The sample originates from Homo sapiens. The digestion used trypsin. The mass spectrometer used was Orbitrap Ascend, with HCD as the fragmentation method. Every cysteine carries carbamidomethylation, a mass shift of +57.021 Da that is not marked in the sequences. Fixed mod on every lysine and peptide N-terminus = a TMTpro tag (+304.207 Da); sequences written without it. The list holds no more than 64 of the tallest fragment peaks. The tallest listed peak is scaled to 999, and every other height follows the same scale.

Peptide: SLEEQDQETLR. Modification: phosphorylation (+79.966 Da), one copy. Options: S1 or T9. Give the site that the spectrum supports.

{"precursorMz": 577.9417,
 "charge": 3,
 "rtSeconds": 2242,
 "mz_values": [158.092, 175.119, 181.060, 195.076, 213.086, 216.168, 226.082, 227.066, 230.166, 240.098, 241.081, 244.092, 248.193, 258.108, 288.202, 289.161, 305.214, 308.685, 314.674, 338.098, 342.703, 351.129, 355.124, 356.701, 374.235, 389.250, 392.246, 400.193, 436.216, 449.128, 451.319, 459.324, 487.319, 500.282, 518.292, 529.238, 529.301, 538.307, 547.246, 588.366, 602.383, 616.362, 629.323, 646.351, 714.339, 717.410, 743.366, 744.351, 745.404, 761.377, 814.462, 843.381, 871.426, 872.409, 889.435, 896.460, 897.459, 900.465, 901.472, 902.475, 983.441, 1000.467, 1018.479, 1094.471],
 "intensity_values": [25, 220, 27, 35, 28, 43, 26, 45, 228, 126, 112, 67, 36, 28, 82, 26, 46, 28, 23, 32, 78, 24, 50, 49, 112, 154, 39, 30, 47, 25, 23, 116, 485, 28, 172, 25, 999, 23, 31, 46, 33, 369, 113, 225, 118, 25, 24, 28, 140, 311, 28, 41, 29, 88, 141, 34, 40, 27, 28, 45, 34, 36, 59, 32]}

The modification must be on S1, not on T9, to fit y4 at 518.292, y5 at 646.351 and y6 at 761.377. The modification sits at S1, so the peptide is S[Phospho]LEEQDQETLR.

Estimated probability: 99%
Fragment matches: y1-NH3 at 158.092, y1 at 175.119, EQ-H2O internal at 240.098, QD internal at 244.092, EQ internal at 258.108, y2 at 288.202, intact tag at 305.214, y5-H2O²⁺ at 314.674, y3 at 389.250, y7-H2O²⁺ at 436.216, b2-H3PO4 at 487.319, y4-H2O at 500.282, y4 at 518.292, b3-H3PO4 at 616.362, y5-NH3 at 629.323, y5 at 646.351, b3 at 714.339, y6-H2O at 743.366, y6-NH3 at 744.351, b4-H3PO4 at 745.404, y6 at 761.377, b4 at 843.381, y7-H2O at 871.426, y7-NH3 at 872.409, y7 at 889.435, y8-H2O at 1000.467, y8 at 1018.479